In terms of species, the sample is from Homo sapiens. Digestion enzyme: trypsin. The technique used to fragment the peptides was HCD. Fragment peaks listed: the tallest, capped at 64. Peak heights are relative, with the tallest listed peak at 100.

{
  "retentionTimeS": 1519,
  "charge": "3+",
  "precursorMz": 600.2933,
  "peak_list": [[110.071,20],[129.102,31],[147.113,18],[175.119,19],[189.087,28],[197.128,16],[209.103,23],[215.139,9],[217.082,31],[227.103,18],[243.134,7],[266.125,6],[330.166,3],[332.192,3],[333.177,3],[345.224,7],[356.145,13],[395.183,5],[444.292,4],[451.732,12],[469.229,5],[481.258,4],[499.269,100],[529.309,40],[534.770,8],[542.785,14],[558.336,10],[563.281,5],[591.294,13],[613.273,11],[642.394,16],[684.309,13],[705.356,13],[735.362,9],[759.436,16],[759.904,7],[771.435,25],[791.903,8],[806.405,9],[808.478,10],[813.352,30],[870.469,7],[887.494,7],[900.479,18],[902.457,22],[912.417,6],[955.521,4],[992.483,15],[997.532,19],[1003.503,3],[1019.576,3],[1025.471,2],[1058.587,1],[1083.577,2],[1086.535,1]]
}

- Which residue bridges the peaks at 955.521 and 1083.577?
  The match is glutamine (Q): gap 128.056, residue mass 128.059.

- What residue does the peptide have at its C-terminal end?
  That is arginine (R).

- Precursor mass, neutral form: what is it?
  Mass (neutral) 1797.858 Da, computed as (m/z − 1.00728) × 3.

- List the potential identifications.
  1. SELEEQQM(ox)HLNVGLR (prob. 90%)

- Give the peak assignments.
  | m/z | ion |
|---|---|
| 110.071 | H immonium |
| 175.119 | y1+ |
| 189.087 | a2+ |
| 217.082 | b2+ |
| 330.166 | b3+ |
| 345.224 | y3+ |
| 444.292 | y4+ |
| 558.336 | y5+ |
| 735.362 | y12++ |
| 759.904 | y13-CH4SO++ |
| 791.903 | y13++ |
| 808.478 | y7+ |
| 955.521 | y8+ |
| 1019.576 | y9-CH4SO+ |
| 1083.577 | y9+ |

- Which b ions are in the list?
  b2 and b3.

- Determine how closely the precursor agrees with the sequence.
  Using the theoretical m/z of 600.2966, one obtains an error of -5.5 ppm.

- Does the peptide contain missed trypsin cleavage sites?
  It has none.